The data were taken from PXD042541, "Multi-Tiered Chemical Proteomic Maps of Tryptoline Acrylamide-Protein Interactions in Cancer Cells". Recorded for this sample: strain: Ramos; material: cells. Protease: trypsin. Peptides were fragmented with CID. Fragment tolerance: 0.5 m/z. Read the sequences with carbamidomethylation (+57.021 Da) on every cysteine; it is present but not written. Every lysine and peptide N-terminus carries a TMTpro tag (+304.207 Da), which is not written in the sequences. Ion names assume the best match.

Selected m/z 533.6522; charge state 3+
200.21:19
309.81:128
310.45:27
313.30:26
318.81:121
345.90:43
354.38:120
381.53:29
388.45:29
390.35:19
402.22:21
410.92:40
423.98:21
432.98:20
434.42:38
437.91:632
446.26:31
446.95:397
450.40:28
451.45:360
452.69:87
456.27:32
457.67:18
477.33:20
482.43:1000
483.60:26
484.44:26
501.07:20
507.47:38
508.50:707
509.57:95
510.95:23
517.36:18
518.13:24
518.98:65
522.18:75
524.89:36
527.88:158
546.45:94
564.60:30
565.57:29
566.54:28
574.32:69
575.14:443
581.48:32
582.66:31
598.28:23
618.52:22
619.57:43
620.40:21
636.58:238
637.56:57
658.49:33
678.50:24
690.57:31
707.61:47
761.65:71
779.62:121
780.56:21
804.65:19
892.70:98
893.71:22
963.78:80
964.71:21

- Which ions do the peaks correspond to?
  482.43 b6 2+, 508.50 y2, 437.91 b5-H2O 2+, 575.14 b8 2+, 446.95 b5 2+, 451.45 y1, 636.58 y3, 527.88 precursor-H2O 3+, 779.62 b4, 318.81 y3 2+, 354.38 y4 2+, 892.70 b5, 509.57 y2 M+1, 546.45 b7 2+, 963.78 b6, 637.56 y3 M+1, 707.61 y4, 619.57 y3-NH3, 410.92 y5 2+, 678.50 b3, 618.52 y3-H2O, 893.71 b5 M+1, 780.56 b4 M+1, 964.71 b6 M+1, 620.40 y3-NH3 M+1

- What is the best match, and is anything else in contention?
  EPFTIAQGK
Certainty: probable, 90%
Other contenders: FPSASPGSLK, unlikely, 5%
Another sequence also explains some of the peaks.

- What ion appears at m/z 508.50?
  Ion y2 is the peak at m/z 508.50: the last 2 residues (GK), charge 1+.

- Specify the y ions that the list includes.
  y1, y2, y3, y4 and y5.

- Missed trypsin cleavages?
  Missed sites: 0.